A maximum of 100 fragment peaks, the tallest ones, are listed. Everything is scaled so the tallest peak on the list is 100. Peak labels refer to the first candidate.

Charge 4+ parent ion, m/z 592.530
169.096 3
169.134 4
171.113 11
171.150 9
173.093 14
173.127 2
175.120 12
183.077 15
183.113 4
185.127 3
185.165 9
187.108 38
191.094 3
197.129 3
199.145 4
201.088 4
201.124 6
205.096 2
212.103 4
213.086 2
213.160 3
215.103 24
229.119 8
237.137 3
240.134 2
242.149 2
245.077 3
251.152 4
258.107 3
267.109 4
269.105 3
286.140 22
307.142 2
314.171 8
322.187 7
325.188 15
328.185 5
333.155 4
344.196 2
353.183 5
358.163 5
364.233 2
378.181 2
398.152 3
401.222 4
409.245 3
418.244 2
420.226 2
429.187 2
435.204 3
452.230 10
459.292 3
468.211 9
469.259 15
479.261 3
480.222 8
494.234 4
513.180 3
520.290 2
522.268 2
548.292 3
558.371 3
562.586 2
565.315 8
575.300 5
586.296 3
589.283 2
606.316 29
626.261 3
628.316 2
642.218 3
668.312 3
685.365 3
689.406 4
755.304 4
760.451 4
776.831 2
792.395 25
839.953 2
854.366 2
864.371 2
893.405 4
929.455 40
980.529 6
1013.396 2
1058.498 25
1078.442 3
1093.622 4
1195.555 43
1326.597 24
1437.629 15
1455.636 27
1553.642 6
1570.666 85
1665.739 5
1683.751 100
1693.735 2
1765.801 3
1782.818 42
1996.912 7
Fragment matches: [(175.12, "y1"), (322.19, "y2"), (469.26, "y3"), (606.32, "y4"), (792.40, "y5"), (929.46, "y6"), (1058.50, "y7"), (1195.56, "y8"), (1326.60, "y9"), (1455.64, "y10"), (1570.67, "y11"), (1683.75, "y12"), (1782.82, "y13"), (1996.91, "y15"), (201.09, "b2"), (258.11, "b3"), (452.23, "y3-NH3"), (589.28, "y4-NH3"), (1437.63, "y10-H2O"), (1553.64, "y11-NH3"), (776.83, "y11-H2O++"), (1665.74, "y12-H2O"), (1765.80, "y13-NH3"), (183.08, "b2-H2O"), (353.18, "b4-H2O"), (468.21, "b5-H2O"), (173.09, "a2"), (171.11, "int. GL"), (171.15, "int. VV-CO"), (185.17, "int. VL-CO"), (187.11, "int. DV-CO"), (199.15, "int. VV"), (201.12, "int. LD-CO"), (213.16, "int. VL"), (215.10, "int. DV"), (229.12, "int. LD"), (242.15, "int. AGL"), (245.08, "int. DE"), (267.11, "int. HE"), (269.11, "int. MH"), (286.14, "int. GLD"), (314.17, "int. DVV"), (328.19, "int. LDV"), (358.16, "int. LDE"), (398.15, "int. EMH"), (513.18, "int. DEMH")]
Proposed peptide: EAGLDVVLDEMHEHWHFFR
P(correct): 99%
Modifications: none | Chemical formula: C108H151N29O30S | Intensity explained: 80% | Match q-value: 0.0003 | Protein match: Phosphoenolpyruvate carboxylase (ppc, A0ABY3Z4W4) | Residues: 784-802 | Neutral mass: 2366.091 Da | Order taken from the database: E1-A2, D5-V6

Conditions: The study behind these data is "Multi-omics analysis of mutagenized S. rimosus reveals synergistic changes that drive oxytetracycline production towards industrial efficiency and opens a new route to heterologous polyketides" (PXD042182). Sample: Streptomyces rimosus subsp. rimosus. Conditions of this sample: material: cells. The enzyme used for digestion was trypsin. The instrument was Q Exactive HF. The peak lists were processed by MaxQuant, which moves fragments of known charge to their 1+ m/z.